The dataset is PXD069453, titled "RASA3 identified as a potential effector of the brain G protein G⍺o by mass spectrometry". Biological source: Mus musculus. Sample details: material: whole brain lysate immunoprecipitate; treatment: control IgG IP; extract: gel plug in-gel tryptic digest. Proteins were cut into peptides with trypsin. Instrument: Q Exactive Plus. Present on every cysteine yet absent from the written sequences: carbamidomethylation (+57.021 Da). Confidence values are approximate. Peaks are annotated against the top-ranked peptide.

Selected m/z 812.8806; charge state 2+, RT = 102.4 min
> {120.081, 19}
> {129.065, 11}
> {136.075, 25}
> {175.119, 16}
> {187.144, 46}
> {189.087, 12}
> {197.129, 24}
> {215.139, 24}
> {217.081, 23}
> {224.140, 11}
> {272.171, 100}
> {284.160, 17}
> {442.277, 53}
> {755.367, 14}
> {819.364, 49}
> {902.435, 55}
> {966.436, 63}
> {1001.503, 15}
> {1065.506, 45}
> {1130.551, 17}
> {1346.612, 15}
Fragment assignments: Imm-F (120.081), y(1) (175.119), a(2) (187.144), internal-TS (189.087), b(2)-H2O (197.129), b(2) (215.139), internal-SE (217.081), y(2) (272.171), b(3)-H2O (284.160), y(4) (442.277), y(7)-CH4SO (755.367), y(7) (819.364), y(8)-CH4SO (902.435), y(8) (966.436), y(9)-CH4SO (1001.503), y(9) (1065.506), y(10)-CH4SO (1130.551)
Best match: LTSEEVFDM[Oxidation]DGIPR (confidence 0.99)
Elemental formula: C69H109N17O26S | Calculated mass: 1623.7450 Da | Precursor mass error: +1.0 ppm | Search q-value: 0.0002 | Residues the ladder does not order: L1-T2, S3-E5, D8-D10, G11-I12